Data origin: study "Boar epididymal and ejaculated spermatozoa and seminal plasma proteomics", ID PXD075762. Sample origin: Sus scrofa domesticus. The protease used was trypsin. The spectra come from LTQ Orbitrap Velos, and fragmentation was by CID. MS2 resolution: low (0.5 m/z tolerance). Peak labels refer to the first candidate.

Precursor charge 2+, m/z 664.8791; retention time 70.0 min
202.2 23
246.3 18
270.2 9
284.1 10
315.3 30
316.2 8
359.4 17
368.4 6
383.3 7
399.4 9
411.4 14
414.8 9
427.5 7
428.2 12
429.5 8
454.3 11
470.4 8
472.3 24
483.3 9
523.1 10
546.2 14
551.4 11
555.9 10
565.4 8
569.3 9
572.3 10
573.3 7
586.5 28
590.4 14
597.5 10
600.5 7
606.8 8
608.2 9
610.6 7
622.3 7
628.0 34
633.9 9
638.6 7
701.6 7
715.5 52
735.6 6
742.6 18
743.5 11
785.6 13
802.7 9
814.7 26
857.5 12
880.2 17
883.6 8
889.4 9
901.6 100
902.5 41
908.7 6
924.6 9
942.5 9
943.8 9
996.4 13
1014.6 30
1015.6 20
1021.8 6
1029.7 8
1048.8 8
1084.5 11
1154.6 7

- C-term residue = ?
  Arginine, symbol R.

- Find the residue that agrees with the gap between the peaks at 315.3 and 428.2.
  Here the gap is 112.9, a match for leucine or isoleucine (L/I) with its residue mass of 113.1.

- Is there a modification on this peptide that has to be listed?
  No, nothing to report.

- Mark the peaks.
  {"y2": 246.3, "y3": 359.4, "y4": 472.3, "y5": 586.5, "y6": 715.5, "y7": 814.7, "y8": 901.6, "y9": 1014.6, "b2": 202.2, "b3": 315.3, "b4": 428.2, "b8": 857.5, "b11": 1154.6, "y8-H2O": 883.6, "b4-NH3": 411.4, "b6-NH3": 597.5, "y8 13C": 902.5, "y9 13C": 1015.6}

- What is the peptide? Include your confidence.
  SNLLSVENLIAR
Reliability: 99%
Competing matches: none close

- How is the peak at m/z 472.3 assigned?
  The peak at m/z 472.3 is y4: the last 4 residues (LIAR), charge 1+.

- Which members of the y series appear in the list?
  y2, y3, y4, y5, y6, y7, y8 and y9.

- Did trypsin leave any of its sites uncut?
  None present.